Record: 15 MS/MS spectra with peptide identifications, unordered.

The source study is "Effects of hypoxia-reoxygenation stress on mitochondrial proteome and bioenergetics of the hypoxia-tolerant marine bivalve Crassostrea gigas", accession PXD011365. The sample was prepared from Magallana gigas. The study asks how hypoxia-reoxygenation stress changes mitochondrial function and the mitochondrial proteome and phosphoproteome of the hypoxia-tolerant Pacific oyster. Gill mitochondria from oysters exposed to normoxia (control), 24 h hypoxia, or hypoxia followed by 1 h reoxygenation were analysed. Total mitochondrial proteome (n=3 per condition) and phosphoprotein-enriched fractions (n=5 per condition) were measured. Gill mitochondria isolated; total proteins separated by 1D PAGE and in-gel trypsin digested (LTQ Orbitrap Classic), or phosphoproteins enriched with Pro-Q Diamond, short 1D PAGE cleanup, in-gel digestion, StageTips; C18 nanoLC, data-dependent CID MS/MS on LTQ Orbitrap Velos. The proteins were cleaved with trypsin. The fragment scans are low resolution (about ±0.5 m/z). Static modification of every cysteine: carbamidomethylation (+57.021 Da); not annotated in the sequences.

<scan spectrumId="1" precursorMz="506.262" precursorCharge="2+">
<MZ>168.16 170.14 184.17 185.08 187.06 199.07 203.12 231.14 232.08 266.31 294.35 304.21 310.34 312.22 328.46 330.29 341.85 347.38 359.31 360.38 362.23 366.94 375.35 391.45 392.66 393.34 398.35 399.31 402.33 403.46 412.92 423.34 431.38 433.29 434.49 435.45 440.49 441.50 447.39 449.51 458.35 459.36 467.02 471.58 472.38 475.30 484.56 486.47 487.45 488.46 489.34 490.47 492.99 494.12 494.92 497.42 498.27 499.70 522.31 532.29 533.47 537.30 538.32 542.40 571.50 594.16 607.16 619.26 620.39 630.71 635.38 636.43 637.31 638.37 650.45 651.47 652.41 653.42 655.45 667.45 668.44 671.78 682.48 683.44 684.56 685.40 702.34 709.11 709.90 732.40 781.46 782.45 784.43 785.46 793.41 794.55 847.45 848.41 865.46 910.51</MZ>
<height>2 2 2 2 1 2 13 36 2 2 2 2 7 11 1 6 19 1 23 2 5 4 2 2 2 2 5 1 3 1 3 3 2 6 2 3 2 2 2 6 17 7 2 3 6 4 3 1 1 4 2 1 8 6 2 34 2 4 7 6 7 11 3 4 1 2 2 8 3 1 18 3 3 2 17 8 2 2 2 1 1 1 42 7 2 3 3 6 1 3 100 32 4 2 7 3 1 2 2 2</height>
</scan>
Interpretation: TEMLNLYK
How sure: 99%
Modifications: none
Peak labels:
203.12: a2
231.14: b2
310.34: y2
362.23: b3
423.34: y3
475.30: b4
497.42: precursor-18^2+
537.30: y4
538.32: y4 iso1
650.45: y5
651.47: y5 iso1
685.40: b6-17
702.34: b6
781.46: y6
782.45: y6 iso1
865.46: b7

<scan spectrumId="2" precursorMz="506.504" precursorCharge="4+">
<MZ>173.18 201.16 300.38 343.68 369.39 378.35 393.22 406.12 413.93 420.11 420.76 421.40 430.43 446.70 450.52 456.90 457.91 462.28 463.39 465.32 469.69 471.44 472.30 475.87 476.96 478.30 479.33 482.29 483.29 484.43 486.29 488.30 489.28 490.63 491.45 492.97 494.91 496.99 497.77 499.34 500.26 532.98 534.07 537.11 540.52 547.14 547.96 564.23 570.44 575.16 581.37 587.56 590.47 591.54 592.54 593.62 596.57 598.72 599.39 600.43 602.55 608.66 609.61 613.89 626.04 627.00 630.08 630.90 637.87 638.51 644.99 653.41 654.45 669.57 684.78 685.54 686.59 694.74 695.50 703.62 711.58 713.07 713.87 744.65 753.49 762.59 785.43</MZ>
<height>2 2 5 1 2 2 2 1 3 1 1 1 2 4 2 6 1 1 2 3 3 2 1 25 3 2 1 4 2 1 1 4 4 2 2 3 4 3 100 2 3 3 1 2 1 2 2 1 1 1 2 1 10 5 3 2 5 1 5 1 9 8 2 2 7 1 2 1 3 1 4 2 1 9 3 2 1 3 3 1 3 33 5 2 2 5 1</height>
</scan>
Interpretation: SLDALVSSADLGTYGTHSTK
How sure: 99%
Modifications: none
Peak labels:
201.16: b2
475.87: y14^3+
482.29: b5-18
483.29: b5-18 iso1
500.26: b5
532.98: y10^2+
590.47: y11^2+
599.39: b6
600.43: b6 iso1
602.55: y18-18^3+
608.66: y18^3+
626.04: y12^2+
669.57: y13^2+
713.07: y14^2+
762.59: y15^2+

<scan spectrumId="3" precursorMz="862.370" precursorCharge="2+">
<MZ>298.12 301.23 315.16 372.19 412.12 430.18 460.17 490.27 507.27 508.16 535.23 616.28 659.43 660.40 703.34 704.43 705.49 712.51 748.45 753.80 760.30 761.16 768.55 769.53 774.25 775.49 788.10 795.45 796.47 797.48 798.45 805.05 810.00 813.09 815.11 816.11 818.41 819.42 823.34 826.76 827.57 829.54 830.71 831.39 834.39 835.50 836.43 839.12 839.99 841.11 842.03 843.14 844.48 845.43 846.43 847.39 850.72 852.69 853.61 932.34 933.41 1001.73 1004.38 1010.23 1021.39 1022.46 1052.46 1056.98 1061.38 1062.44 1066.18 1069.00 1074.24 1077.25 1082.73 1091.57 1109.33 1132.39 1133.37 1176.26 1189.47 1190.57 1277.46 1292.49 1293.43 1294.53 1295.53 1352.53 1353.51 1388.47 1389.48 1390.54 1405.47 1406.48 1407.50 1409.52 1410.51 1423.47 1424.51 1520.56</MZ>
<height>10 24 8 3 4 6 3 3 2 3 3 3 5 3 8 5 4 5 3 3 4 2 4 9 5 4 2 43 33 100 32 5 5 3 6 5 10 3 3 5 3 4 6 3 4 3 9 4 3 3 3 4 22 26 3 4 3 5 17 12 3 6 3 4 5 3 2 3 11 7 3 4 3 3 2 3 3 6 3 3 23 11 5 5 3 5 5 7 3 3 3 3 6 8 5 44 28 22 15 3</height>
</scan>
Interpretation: WQGYGAENDSWEPGK
How sure: 99%
Modifications: none
Peak labels:
298.12: b2-17
301.23: y3
315.16: b2
372.19: b3
430.18: y4
507.27: a4
535.23: b4
616.28: y5
703.34: y6
769.53: y14^2+
774.25: b7-18
818.41: y7
819.42: y7 iso1
853.61: precursor-18^2+
932.34: y8
933.41: y8 iso1
1004.38: b9-17
1021.39: b9
1022.46: b9 iso1
1061.38: y9
1062.44: y9 iso1
1132.39: y10
1133.37: y10 iso1
1189.47: y11
1190.57: y11 iso1
1277.46: b11-17
1294.53: b11
1295.53: b11 iso1
1352.53: y12
1353.51: y12 iso1
1405.47: b12-18
1406.48: b12-17
1407.50: b12-17 iso1
1409.52: y13
1410.51: y13 iso1
1423.47: b12
1424.51: b12 iso1

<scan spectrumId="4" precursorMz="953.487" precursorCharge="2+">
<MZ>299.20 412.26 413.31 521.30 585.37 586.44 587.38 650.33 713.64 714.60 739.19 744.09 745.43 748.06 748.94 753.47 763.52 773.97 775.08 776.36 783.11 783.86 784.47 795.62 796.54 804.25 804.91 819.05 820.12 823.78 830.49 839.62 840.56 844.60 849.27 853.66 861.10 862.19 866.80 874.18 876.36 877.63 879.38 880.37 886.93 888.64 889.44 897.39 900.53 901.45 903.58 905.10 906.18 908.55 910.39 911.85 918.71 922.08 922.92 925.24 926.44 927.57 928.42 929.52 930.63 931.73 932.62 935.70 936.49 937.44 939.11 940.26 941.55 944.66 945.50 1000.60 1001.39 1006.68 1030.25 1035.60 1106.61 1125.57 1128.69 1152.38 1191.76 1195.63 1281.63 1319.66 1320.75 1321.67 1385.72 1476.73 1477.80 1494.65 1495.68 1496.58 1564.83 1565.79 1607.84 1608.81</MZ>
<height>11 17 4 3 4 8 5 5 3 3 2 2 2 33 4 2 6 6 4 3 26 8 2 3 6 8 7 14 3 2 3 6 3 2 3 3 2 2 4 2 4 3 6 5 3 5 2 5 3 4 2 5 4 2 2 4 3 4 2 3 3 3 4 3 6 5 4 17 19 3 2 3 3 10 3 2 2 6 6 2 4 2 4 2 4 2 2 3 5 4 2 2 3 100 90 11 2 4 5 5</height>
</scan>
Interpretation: NALIPQYETLLEMDGAK
How sure: 99%
Modifications: none
Peak labels:
299.20: b3
412.26: b4
413.31: b4 iso1
521.30: y5
650.33: y6
745.43: y7-18
748.06: y13^2+
763.52: y7
804.25: y14^2+
944.66: precursor-18^2+
1106.61: y10
1125.57: b10-18
1385.72: b12
1476.73: y13-18
1477.80: y13-17
1494.65: y13
1495.68: y13 iso1
1607.84: y14
1608.81: y14 iso1

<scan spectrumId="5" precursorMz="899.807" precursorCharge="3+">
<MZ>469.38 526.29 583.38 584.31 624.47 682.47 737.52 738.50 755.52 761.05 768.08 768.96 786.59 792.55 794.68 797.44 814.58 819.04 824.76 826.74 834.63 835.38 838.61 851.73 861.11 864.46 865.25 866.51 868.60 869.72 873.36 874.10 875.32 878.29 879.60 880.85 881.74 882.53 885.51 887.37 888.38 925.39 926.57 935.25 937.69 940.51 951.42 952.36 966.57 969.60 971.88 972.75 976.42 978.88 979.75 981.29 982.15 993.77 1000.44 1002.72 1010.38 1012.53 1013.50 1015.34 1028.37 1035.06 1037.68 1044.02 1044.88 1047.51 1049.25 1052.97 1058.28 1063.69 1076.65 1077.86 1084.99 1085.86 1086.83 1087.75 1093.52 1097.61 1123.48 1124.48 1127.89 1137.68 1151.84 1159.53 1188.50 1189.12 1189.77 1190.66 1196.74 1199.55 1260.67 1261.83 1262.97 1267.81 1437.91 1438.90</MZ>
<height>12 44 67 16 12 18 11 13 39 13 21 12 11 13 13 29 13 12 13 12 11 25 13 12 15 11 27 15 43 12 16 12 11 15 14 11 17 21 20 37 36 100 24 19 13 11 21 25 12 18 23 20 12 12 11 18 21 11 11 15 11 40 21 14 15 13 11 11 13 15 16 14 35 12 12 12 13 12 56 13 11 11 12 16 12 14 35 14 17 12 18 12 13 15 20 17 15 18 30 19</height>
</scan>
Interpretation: VSNPMLLTLNLAGITFSGADVGGFFR
How sure: 99%
Modifications: none
Peak labels:
469.38: y3
526.29: y4
583.38: y5
584.31: y5 iso1
682.47: y6
755.52: b7
797.44: y7
865.25: y17^2+
868.60: y8
869.72: y8 iso1
887.37: b17^2+
925.39: y9
926.57: y9 iso1
969.60: b9
1012.53: y10
1013.50: y10 iso1
1058.28: b21^2+
1086.83: b22^2+
1159.53: y11
1196.74: b11
1260.67: y12
1261.83: y12 iso1
1267.81: b12
1437.91: b14
1438.90: b14 iso1

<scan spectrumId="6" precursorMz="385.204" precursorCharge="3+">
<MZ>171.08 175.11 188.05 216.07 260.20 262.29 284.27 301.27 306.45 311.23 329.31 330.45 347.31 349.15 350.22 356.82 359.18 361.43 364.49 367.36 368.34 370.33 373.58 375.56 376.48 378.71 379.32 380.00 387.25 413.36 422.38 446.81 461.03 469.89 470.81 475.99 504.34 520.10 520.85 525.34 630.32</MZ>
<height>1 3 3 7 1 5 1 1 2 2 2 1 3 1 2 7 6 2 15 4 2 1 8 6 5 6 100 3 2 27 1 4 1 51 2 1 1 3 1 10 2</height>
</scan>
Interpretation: NTLITSHPDR
How sure: 99%
Modifications: none
Peak labels:
175.11: y1
188.05: a2
216.07: b2
311.23: b3-18
329.31: b3
356.82: y6^2+
379.32: precursor-18^3+
387.25: y3
413.36: y7^2+
469.89: y8^2+
525.34: b5-18

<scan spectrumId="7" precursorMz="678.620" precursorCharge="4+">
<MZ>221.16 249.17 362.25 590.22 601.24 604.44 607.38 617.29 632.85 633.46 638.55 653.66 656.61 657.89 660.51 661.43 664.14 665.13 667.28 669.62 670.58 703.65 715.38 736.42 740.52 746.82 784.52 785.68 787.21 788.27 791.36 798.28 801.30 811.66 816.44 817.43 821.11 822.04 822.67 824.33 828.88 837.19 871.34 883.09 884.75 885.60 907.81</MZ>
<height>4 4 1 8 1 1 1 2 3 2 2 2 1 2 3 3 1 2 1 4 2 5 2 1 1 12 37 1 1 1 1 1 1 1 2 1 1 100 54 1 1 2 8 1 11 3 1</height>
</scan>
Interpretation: TFILEVLKPVEDTLECSVYLSKK
How sure: 90%
Modifications: only the fixed ones
Peak labels:
221.16: a2
249.17: b2
590.22: y15^3+
632.85: y16^3+
746.82: y19^3+
784.52: y20^3+
822.04: y21^3+
884.75: y15^2+

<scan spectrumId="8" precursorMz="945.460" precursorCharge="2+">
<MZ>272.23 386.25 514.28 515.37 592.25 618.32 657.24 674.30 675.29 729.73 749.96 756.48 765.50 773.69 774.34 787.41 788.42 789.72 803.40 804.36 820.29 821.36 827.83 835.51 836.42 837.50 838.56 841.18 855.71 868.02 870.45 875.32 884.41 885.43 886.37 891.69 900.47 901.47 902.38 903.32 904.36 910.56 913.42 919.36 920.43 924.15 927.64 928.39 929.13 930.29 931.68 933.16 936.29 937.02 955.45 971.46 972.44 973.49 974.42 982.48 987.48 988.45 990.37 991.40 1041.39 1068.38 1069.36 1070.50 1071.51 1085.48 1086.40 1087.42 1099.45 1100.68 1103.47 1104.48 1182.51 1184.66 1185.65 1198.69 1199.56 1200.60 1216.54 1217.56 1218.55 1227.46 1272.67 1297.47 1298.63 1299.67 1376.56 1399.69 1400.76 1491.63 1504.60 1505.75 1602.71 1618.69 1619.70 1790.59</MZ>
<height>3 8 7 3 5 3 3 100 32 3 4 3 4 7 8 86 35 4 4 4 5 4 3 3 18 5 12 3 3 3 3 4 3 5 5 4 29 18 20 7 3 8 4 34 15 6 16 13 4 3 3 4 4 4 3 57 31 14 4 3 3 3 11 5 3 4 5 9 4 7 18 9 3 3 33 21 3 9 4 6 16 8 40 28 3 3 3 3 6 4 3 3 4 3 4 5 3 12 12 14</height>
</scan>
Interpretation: DVEFTNNVAIICQNPR
How sure: 99%
Modifications: only the fixed ones
Peak labels:
272.23: y2
386.25: y3
514.28: y4
515.37: y4 iso1
592.25: b5
657.24: y5-17
674.30: y5
675.29: y5 iso1
787.41: y6
788.42: y6 iso1
803.40: b7-17
820.29: b7
821.36: b7 iso1
838.56: y14^2+
900.47: y7
901.47: y7 iso1
902.38: b8-17
903.32: b8-17 iso1
919.36: b8
920.43: b8 iso1
971.46: y8
972.44: y8 iso1
990.37: b9
991.40: b9 iso1
1070.50: y9
1071.51: y9 iso1
1085.48: b10-18
1086.40: b10-17
1087.42: b10-17 iso1
1103.47: b10
1104.48: b10 iso1
1184.66: y10
1185.65: y10 iso1
1198.69: b11-18
1199.56: b11-17
1200.60: b11-17 iso1
1216.54: b11
1217.56: b11 iso1
1298.63: y11
1299.67: y11 iso1
1376.56: b12
1399.69: y12
1504.60: b13
1618.69: b14
1619.70: b14 iso1

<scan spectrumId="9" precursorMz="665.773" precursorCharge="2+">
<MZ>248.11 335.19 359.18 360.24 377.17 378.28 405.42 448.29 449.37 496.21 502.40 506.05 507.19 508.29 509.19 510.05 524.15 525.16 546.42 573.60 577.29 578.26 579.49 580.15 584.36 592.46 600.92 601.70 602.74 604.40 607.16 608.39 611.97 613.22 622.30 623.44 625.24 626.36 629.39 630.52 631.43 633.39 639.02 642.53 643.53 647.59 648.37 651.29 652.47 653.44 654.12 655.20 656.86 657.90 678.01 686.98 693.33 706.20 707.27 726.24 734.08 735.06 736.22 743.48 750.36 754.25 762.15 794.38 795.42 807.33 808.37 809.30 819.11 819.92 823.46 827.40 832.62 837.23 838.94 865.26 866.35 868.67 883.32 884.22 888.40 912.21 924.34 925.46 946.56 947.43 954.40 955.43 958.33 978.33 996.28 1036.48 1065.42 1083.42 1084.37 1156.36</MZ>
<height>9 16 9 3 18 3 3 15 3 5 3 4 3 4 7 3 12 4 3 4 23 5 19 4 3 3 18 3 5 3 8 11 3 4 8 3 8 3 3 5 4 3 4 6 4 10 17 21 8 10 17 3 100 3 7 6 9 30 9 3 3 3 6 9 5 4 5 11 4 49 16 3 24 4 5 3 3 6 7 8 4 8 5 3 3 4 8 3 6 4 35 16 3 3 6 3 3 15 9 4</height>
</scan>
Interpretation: CSEFTEEICR
How sure: 99%
Modifications: only the fixed ones
Peak labels:
248.11: b2
335.19: y2
359.18: b3-18
377.17: b3
378.28: b3 iso1
448.29: y3
449.37: y3 iso1
496.21: a4
524.15: b4
525.16: b4 iso1
577.29: y4
578.26: y4 iso1
607.16: b5-18
625.24: b5
626.36: b5 iso1
656.86: precursor-18^2+
706.20: y5
707.27: y5 iso1
736.22: b6-18
754.25: b6
807.33: y6
808.37: y6 iso1
865.26: b7-18
866.35: b7-18 iso1
883.32: b7
884.22: b7 iso1
954.40: y7
955.43: y7 iso1
978.33: b8-18
996.28: b8
1065.42: y8-18
1083.42: y8
1084.37: y8 iso1
1156.36: b9

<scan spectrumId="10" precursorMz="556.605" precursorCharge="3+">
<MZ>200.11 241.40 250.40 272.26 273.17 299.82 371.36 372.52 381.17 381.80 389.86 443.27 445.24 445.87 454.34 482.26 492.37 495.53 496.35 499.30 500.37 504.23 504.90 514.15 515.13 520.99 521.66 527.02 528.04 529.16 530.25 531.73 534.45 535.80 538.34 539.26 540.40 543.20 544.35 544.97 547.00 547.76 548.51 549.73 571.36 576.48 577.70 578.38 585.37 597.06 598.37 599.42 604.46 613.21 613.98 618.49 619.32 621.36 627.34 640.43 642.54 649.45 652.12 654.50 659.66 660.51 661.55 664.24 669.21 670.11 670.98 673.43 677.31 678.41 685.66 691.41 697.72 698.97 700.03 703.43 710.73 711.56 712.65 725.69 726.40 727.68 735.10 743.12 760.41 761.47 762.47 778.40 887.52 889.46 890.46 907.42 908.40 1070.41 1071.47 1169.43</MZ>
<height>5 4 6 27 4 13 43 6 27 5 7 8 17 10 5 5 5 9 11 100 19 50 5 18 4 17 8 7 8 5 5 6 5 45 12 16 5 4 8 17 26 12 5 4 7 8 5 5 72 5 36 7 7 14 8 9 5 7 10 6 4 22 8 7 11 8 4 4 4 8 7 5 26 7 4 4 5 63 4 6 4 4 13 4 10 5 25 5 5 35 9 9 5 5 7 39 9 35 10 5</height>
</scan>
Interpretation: AQQADYTEYVQVPR
How sure: 99%
Modifications: none
Peak labels:
200.11: b2
272.26: y2
299.82: y5^2+
371.36: y3
372.52: y3 iso1
445.24: b8-18^2+
445.87: y7^2+
482.26: y4-17
496.35: y8^2+
499.30: y4
500.37: y4 iso1
514.15: b5
515.13: b5 iso1
535.80: b9^2+
576.48: b10-18^2+
585.37: b10^2+
598.37: y5
599.42: y5 iso1
649.45: b11^2+
677.31: b6
678.41: b6 iso1
698.97: b12^2+
735.10: y12^2+
761.47: y6
762.47: y6 iso1
778.40: b7
890.46: y7
907.42: b8
908.40: b8 iso1
1070.41: b9
1071.47: b9 iso1
1169.43: b10

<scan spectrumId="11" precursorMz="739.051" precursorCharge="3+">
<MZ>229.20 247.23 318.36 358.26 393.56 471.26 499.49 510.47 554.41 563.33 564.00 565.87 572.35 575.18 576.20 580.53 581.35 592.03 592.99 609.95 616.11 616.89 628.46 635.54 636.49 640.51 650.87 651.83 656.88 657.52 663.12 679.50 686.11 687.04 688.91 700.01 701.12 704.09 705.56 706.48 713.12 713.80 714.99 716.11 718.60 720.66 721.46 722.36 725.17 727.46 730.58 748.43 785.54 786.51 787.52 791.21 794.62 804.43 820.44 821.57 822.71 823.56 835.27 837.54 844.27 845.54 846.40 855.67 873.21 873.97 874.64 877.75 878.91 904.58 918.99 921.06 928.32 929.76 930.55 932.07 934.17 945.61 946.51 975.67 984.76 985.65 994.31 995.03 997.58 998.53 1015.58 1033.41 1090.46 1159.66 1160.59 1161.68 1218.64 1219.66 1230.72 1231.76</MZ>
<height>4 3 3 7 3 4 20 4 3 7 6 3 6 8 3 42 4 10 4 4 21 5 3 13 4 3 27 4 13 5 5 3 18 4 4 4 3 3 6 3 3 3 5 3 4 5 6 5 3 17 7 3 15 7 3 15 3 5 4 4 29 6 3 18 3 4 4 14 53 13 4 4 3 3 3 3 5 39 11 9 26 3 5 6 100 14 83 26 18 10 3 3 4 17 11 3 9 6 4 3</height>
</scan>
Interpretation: DIELTCITSGKPDPIITWR
How sure: 99%
Modifications: only the fixed ones
Peak labels:
229.20: b2
358.26: b3
471.26: b4
499.49: y8^2+
563.33: y9^2+
572.35: b5
592.03: y10^2+
635.54: y11^2+
686.11: y12^2+
785.54: y6
786.51: y6 iso1
822.71: y14^2+
845.54: b7
873.21: y15^2+
929.76: y16^2+
946.51: b8
994.31: y17^2+
997.58: y8
998.53: y8 iso1
1033.41: b9
1090.46: b10
1218.64: b11
1219.66: b11 iso1

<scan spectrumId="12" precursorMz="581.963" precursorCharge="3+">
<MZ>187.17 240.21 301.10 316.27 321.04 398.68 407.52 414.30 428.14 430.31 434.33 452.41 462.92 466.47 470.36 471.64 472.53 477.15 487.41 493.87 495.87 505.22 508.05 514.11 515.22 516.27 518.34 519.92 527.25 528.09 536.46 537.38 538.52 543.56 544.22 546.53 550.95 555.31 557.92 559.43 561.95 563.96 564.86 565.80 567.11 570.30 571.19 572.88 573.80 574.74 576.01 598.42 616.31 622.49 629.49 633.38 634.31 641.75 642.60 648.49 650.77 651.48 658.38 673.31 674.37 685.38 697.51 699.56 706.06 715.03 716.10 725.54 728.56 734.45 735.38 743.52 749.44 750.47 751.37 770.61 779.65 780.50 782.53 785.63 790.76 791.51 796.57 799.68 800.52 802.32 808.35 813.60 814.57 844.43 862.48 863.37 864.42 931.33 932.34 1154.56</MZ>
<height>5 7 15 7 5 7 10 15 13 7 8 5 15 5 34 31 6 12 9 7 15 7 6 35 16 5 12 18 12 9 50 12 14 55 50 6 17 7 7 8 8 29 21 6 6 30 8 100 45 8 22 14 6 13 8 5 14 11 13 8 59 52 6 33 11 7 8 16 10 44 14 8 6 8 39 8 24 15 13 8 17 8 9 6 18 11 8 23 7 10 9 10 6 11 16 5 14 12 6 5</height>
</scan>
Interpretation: DAEKGGDEENTKPLLK
How sure: 99%
Modifications: none
Peak labels:
316.27: b3
407.52: y7^2+
466.47: b9^2+
470.36: y4
471.64: y8^2+
477.15: y13^3+
495.87: b14^3+
536.46: y9^2+
576.01: precursor-18^3+
598.42: y5
622.49: y11^2+
650.77: y12^2+
673.31: b7
674.37: b7 iso1
699.56: y6
715.03: y13^2+
779.65: y14^2+
796.57: y7-17
799.68: b15^2+
802.32: b8
813.60: y7
814.57: y7 iso1
931.33: b9
932.34: b9 iso1

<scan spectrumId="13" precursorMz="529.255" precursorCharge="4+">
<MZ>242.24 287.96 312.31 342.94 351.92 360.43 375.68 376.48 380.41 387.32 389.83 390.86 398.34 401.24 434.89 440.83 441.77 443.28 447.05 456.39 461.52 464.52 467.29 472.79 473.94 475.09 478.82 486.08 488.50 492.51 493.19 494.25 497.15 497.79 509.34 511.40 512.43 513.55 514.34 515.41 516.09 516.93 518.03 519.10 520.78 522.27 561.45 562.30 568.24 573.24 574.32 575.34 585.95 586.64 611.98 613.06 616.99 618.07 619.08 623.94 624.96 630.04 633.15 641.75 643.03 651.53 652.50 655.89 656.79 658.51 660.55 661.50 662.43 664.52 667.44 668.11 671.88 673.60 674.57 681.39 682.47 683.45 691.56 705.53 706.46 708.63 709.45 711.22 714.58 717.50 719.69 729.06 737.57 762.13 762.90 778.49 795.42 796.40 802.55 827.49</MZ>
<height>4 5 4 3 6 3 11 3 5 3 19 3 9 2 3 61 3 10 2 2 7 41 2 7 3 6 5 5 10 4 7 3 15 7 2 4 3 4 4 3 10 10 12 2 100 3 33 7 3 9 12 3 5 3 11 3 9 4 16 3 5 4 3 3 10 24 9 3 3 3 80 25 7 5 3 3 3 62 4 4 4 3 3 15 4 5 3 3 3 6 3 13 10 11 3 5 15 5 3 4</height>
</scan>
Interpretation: LEHLGMNPTAEAYLMMHR
How sure: 99%
Modifications: none
Peak labels:
312.31: y2
398.34: b7^2+
440.83: y11^3+
443.28: y3
488.50: b9-18^2+
497.15: b9^2+
561.45: y9^2+
574.32: y4
575.34: y4 iso1
611.98: y10^2+
651.53: y11-18^2+
660.55: y11^2+
681.39: b6
705.53: b13-18^2+
762.13: b14-18^2+
795.42: b7
796.40: b7 iso1

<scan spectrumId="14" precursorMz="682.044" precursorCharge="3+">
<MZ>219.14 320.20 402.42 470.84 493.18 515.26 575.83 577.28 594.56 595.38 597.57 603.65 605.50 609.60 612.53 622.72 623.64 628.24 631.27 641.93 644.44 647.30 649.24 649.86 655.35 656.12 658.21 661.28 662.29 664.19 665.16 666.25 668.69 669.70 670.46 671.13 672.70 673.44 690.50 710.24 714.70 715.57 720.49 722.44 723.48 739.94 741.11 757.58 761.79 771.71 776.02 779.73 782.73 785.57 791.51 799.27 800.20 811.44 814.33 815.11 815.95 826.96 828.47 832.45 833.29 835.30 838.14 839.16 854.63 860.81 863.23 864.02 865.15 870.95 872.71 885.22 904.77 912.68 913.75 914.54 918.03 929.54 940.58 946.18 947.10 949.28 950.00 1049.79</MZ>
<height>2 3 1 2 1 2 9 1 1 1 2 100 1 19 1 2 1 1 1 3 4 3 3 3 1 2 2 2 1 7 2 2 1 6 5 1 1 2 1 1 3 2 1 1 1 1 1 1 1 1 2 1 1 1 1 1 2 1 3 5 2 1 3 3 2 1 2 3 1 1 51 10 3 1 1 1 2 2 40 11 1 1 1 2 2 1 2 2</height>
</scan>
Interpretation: SMTPSLTSAVEHLLLIFGK
How sure: 99%
Modifications: none
Protein's organism: Magallana gigas
Peak labels:
320.20: b3
575.83: y16^3+ or y10-18^2+
603.65: y17-18^3+
609.60: y17^3+
664.19: y12^2+
714.70: y13^2+
814.33: y15^2+
863.23: y16^2+
913.75: y17^2+

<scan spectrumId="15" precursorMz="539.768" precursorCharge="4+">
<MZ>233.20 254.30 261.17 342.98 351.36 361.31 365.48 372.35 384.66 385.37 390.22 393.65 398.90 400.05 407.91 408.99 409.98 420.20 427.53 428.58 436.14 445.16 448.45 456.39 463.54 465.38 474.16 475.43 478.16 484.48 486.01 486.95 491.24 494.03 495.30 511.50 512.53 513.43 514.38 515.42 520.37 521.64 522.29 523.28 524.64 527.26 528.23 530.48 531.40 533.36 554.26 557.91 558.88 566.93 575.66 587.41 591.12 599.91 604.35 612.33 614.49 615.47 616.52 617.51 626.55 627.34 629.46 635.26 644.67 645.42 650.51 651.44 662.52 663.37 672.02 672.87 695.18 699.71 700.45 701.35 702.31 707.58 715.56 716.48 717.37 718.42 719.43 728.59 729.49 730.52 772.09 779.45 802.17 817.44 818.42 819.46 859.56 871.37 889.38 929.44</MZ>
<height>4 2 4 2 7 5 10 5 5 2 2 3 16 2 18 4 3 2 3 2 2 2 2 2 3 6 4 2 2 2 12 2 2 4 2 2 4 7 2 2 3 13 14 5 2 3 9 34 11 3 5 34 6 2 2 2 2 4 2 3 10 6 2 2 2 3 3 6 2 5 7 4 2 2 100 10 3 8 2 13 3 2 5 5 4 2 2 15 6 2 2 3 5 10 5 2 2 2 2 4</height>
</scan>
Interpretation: RPNADFLDLPEAAAEFSHR
How sure: 99%
Modifications: none
Peak labels:
398.90: b7-18^2+ or y3
407.91: b7^2+
486.01: y13^3+
521.64: b9^2+
528.23: y4-18
554.26: b5
557.91: y10^2+
614.49: y11^2+
672.02: y12^2+
701.35: b6
702.31: b6 iso1
728.59: y13^2+
817.44: y7
818.42: y7 iso1
929.44: b8